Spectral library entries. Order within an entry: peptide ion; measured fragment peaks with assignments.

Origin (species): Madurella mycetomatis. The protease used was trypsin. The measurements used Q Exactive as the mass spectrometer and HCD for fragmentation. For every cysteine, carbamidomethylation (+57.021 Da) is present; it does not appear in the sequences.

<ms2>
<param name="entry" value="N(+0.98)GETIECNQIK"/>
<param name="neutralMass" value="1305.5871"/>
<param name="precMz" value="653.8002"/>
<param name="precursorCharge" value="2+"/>
<mass>143.118 145.060 147.112 151.834 156.077 159.091 160.005 171.113 173.056 175.119 182.423 185.055 185.091 187.071 187.144 197.128 207.112 213.086 217.868 228.826 234.144 243.109 272.070 275.079 302.098 313.112 331.125 371.231 385.136 403.141 438.685 514.169 612.415 662.325 773.367 791.371 904.457 988.995 1139.642</mass>
<y>152 255 358 109 227 121 134 120 399 484 158 163 163 245 389 196 223 203 149 173 199 256 220 337 473 248 158 322 475 807 184 327 557 397 307 1000 314 223 278</y>
<ann>"" "a2" "y1" "" "" "" "" "" "b2" "" "" "" "" "internal GE" "" "" "" "" "" "" "" "internal NQ" "" "internal CN" "b3" "" "" "y3-NH3" "b4-H2O" "b4" "" "" "" "y5" "y6-H2O" "y6" "y7" "" ""</ann>
</ms2>
Assignment confidence: very strong

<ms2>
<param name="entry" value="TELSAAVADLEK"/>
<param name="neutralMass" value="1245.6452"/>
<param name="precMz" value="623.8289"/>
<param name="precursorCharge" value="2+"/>
<mass>140.070 143.117 147.113 159.076 159.091 171.112 173.128 175.119 183.113 185.091 193.096 197.128 201.123 203.102 215.139 225.042 226.118 229.118 230.112 231.097 240.134 242.149 258.144 284.160 286.141 300.156 302.150 311.172 322.141 357.179 389.238 504.265 511.244 575.302 715.414 745.405 816.432 903.475 1016.548 1219.334</mass>
<y>292 163 167 188 165 245 346 264 141 229 116 125 205 1000 171 179 139 182 193 677 131 117 173 128 126 167 117 126 125 149 148 144 252 211 143 218 126 238 128 125</y>
<ann>"" "" "y1" "" "" "" "" "" "" "" "" "" "" "a2" "" "" "" "" "internal SAA" "b2" "" "internal AAV" "y2-H2O" "" "internal VAD" "internal ADL" "" "" "" "" "y3" "y4" "" "y5" "" "y7" "" "y9" "" ""</ann>
</ms2>
Assignment confidence: very strong

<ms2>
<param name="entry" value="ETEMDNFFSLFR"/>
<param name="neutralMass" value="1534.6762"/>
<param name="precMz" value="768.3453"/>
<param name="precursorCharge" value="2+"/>
<mass>140.071 147.112 155.082 157.133 175.119 185.092 185.128 194.072 195.076 203.103 213.086 260.197 286.138 300.155 305.158 322.186 342.129 426.198 429.348 466.268 522.305 669.372 680.326 744.325 930.482 1045.514 1176.540</mass>
<y>352 360 254 798 657 590 582 247 352 287 445 433 300 403 326 565 547 399 425 408 1000 712 556 481 976 940 643</y>
<ann>"" "" "" "" "y1" "" "" "" "" "a2" "b2-H2O" "" "" "" "y2-NH3" "y2" "b3-H2O" "" "" "" "y4" "y5" "" "" "y7" "y8" "y9"</ann>
</ms2>
Assignment confidence: very strong

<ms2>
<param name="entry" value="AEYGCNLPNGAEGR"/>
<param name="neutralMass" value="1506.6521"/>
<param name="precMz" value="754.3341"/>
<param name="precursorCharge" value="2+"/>
<mass>155.081 164.538 173.092 175.119 181.108 201.087 209.103 218.060 232.141 275.079 342.093 343.234 361.183 381.124 432.215 435.402 445.185 489.240 584.302 600.311 601.312 603.284 671.379 683.305 690.398 699.380 700.336 813.420 927.458 1087.486 1144.521 1307.583 1371.707</mass>
<y>45 27 74 68 38 129 83 60 89 78 53 93 46 60 51 49 48 89 47 47 65 62 84 74 67 57 1000 137 147 86 191 70 56</y>
<ann>"" "" "a2" "y1" "" "b2" "" "internal GC" "y2" "internal CN" "" "" "y3" "internal YGC" "y4" "" "internal GCNL" "y5" "" "" "" "y6" "" "y7-NH3" "" "" "y7" "y8" "y9" "y10" "y11" "y12" ""</ann>
</ms2>
Assignment confidence: very strong